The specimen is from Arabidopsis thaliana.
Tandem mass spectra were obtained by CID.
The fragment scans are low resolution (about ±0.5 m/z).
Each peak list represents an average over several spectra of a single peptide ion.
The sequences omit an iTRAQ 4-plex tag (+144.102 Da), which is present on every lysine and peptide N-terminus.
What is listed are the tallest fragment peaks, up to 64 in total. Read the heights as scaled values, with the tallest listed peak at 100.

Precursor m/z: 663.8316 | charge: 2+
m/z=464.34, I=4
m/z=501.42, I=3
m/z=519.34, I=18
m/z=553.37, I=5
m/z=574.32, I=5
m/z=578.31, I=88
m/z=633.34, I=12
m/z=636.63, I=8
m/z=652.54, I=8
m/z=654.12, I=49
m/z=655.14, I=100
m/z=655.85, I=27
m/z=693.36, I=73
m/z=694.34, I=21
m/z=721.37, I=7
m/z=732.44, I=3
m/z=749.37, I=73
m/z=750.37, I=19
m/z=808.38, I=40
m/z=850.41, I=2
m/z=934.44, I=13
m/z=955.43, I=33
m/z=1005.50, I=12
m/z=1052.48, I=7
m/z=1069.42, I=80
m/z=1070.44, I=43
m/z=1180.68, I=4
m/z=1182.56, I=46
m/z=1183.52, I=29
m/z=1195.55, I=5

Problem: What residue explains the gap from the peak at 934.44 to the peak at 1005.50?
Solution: The gap amounts to 71.06; the matching residue is alanine (A) at residue mass 71.04.

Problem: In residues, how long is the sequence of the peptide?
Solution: The peptide has 10 residues.

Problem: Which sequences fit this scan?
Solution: LNFDDNAAFR
Match probability: 99%

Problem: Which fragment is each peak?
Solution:
464.34 y4
578.31 y5
693.36 y6
808.38 y7
955.43 y8
1069.42 y9
519.34 b3
749.37 b5
934.44 b7
1005.50 b8
1052.48 y9-NH3
501.42 b3-H2O
732.44 b5-NH3
721.37 a5
655.14 parent-H2O^2
694.34 y6 M+1
750.37 b5 M+1
1070.44 y9 M+1

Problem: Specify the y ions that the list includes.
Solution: y4, y5, y6, y7, y8 and y9.

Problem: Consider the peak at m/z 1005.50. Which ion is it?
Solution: m/z 1005.50 = b8; the first 8 residues (LNFDDNAA), charge 1+.

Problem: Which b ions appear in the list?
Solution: b3, b5, b7 and b8.